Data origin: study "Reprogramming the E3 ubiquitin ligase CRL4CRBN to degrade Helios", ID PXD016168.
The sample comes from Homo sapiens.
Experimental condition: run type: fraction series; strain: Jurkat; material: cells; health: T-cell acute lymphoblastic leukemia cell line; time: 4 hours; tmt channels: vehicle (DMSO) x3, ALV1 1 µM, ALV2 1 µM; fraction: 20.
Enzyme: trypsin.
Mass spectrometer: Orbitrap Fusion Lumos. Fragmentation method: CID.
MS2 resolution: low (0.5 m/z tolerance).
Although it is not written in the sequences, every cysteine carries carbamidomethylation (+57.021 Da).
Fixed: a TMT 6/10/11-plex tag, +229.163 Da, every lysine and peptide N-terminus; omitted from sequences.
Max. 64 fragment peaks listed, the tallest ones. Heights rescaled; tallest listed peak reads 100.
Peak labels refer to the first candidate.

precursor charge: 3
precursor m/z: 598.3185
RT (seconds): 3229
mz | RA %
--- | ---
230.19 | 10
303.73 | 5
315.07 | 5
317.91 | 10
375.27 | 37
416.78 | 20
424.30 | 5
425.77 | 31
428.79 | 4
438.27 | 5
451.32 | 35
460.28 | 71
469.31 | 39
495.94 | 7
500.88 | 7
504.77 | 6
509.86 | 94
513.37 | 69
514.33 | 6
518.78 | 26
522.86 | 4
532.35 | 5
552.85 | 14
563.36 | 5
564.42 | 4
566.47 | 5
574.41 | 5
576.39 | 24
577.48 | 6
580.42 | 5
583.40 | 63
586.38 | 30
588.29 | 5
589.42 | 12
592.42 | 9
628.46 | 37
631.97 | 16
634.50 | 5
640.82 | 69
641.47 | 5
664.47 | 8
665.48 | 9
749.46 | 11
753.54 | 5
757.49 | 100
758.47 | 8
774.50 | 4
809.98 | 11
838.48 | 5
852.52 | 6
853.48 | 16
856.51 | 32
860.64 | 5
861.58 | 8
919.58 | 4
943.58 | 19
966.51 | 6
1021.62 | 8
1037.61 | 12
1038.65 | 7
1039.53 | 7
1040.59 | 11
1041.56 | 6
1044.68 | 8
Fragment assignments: y4+ 513.37, y5+ 628.46, y6+ 757.49, y7+ 856.51, y7++ 428.79, y8+ 943.58, y9+ 1044.68, y9++ 522.86, y10++ 580.42, b2+ 424.30, b4+ 634.50, b4++ 317.91, b5+ 749.46, b5++ 375.27, b6++ 425.77, b7++ 469.31, b8++ 518.78, b9++ 583.40, b10++ 640.82, b12++ 753.54, b13++ 809.98, y7-H2O+ 838.48, b7-H2O+ 919.58, b7-H2O++ 460.28, b8-H2O++ 509.86, b9-H2O++ 574.41, b10-H2O++ 631.97, precursor-H2O+++ 592.42, y4+ isotope 514.33, y6+ isotope 758.47
Possible peptides:
* HGPLDTSVEDPQLR, probability 0.99
Precursor error: +1.0 ppm; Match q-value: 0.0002; Source protein: Arf-GAP with GTPase, ANK repeat and PH domain-containing protein 2 (AGAP2, Q99490); Protein positions: 1079-1092; Taxon: Homo sapiens; Stretches of unproven order: H1-G2, P3-L4, P11-Q12